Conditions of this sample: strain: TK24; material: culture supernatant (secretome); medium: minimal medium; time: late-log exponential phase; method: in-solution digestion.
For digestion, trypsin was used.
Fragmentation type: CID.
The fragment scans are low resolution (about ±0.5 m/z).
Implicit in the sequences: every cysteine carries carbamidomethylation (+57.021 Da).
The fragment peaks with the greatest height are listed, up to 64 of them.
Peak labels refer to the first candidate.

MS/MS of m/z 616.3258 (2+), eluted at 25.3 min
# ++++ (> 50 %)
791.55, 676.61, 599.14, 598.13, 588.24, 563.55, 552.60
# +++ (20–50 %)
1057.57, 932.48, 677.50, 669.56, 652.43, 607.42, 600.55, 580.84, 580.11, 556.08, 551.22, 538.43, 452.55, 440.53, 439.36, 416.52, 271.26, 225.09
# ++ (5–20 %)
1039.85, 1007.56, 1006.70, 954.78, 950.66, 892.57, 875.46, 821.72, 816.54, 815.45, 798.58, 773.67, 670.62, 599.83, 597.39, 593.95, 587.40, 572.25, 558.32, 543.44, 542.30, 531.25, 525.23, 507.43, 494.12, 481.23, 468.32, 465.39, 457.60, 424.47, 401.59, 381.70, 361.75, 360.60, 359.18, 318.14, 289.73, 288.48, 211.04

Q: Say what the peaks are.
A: {"y2 +IR": 288.48, "y3 +Q": 416.52, "y4 +F": 563.55, "y5 +L": 676.61, "y6 +D": 791.55, "y7 +T": 892.57, "y9 +GG": 1006.70, "y10²⁺ +P": 552.60, "b8": 669.56, "b11 +FQI": 1057.57, "y2-NH3": 271.26, "b7-H2O": 538.43, "b9-H2O": 798.58, "p-H2O²⁺": 607.42, "b8 13C": 670.62, "y5 13C": 677.50}

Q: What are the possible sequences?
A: AGPGGTDLFQIR (confident, 99%)

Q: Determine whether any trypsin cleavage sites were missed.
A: None.

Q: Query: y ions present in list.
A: y2, y3, y4, y5, y6, y7, y9 and y10.